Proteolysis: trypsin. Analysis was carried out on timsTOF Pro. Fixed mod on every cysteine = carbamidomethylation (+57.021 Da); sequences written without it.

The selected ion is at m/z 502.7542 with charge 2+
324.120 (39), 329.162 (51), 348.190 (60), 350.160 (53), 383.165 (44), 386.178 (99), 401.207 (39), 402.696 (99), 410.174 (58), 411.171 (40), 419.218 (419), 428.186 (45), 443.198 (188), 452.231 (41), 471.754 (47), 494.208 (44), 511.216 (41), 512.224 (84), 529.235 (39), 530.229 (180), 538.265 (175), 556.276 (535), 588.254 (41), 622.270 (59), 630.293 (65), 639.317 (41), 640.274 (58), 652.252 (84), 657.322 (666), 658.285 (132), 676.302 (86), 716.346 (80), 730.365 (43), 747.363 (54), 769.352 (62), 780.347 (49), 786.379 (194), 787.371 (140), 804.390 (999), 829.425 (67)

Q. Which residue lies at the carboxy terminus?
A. Lysine, written K.

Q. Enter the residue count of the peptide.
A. 9 amino acid residues.

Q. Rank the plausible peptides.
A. TVFTHGSQK, very high

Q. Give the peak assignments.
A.
m/z 329.162: y6²⁺
m/z 348.190: b3
m/z 383.165: int(THGS)
m/z 386.178: int(FTH)
m/z 401.207: y4-H2O
m/z 402.696: y7²⁺
m/z 410.174: int(HGSQ)
m/z 419.218: y4
m/z 443.198: int(FTHG)
m/z 452.231: y8²⁺
m/z 538.265: y5-H2O
m/z 556.276: y5
m/z 639.317: y6-H2O
m/z 657.322: y6
m/z 786.379: y7-H2O
m/z 787.371: y7-NH3
m/z 804.390: y7

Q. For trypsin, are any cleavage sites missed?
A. Zero missed sites.

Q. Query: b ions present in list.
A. b3.

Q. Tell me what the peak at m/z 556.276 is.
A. What appears at m/z 556.276 is y5, namely the last 5 residues (HGSQK), charge 1+.